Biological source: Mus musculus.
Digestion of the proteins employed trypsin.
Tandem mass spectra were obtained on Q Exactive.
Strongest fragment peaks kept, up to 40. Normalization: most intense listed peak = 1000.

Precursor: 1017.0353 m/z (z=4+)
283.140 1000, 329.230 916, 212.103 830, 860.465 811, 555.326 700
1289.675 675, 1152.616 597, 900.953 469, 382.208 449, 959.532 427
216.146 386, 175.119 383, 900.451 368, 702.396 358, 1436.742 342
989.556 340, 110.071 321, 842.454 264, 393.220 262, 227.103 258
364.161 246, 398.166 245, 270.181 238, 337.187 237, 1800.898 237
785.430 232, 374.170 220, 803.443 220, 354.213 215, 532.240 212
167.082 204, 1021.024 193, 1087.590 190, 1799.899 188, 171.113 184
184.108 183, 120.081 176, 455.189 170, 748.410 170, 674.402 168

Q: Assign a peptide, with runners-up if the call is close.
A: (+144.10)-ALPEFTGVQTQDPNAVVIGLAPEHFHYQLLNQAFR
Chance of being right: 0.99
Close rivals: nothing close

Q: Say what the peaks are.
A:
175.119	y1
393.220	y3
748.410	y6
989.556	y8
1152.616	y9
1289.675	y10
1436.742	y11
1799.899	y14
900.451	y14^2
1021.024	y17^2
216.146	b1
329.230	b2
555.326	b4
702.396	b5
803.443	b6
860.465	b7
959.532	b8
1087.590	b9
785.430	b6-H2O
842.454	b7-H2O
674.402	a5
171.113	int. AV
184.108	int. PN-CO
212.103	int. PN
227.103	int. PE
270.181	int. AVV
283.140	int. PNA
364.161	int. PEH
374.170	int. PEF
382.208	int. PNAV
398.166	int. DPNA
455.189	int. QDPN
532.240	int. PEFTG
110.071	imm(H)
120.081	imm(F)
900.953	y14^2 isotope
1800.898	y14 isotope

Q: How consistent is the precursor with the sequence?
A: The mass error is +2.2 ppm, as the calculated m/z is 1017.0330.